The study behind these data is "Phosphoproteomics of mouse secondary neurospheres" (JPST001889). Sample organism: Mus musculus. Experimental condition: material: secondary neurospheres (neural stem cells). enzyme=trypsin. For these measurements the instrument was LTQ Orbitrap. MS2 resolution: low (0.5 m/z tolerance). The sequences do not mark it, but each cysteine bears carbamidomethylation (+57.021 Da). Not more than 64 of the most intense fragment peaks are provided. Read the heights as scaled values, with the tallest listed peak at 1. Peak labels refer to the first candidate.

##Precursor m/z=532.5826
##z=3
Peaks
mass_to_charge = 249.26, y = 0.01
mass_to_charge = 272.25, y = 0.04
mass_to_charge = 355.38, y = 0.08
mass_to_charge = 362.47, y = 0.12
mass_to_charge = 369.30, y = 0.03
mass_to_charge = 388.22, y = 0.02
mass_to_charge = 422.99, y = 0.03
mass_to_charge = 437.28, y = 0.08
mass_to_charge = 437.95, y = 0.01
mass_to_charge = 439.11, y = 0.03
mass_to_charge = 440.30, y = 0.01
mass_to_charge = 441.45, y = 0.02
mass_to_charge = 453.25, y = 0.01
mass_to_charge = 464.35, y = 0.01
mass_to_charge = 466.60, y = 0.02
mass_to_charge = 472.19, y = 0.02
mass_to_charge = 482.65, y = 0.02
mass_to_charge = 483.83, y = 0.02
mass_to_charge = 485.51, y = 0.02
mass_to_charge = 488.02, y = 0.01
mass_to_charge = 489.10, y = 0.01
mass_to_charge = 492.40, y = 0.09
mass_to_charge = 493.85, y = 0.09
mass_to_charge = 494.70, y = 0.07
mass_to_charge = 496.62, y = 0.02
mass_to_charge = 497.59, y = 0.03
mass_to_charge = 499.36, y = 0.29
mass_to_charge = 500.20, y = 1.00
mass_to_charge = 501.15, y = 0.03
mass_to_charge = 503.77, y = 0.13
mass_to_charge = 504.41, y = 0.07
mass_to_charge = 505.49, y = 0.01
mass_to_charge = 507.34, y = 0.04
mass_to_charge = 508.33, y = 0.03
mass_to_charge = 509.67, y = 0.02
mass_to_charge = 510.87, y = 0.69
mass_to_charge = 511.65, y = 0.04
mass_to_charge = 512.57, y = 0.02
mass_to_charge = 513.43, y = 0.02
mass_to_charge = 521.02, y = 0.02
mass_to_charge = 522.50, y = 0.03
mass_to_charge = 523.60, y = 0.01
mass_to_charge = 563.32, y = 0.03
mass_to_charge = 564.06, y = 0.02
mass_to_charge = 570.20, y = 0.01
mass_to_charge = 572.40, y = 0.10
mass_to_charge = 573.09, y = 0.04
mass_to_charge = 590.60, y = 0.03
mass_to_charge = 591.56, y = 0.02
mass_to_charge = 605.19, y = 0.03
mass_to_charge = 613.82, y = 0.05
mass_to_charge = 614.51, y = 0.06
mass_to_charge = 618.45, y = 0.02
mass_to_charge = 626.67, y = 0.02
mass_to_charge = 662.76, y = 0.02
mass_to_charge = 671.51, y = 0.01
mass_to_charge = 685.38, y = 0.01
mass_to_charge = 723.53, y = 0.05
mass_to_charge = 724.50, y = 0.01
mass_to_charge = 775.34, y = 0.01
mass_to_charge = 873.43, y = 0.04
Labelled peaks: 362.47: y6++; 369.30: y3; 388.22: b7-H3PO4++; 492.40: b4-H3PO4; 500.20: precursor-H3PO4+++; 503.77: y9++; 572.40: y10++; 723.53: y6; 724.50: y6 13C; 873.43: b7
Candidates, best first: {"RDT(ph)HPGEPEKPPR": "99%"}
Modifications: phosphorylation on T3
Elemental formula: C64H103N22O24P
Calculated monoisotopic mass: 1594.7253 Da
Explained intensity: 41%
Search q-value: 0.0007
Protein match: Myelin expression factor 2 (Myef2, Q8C854)
Taxon: Mus musculus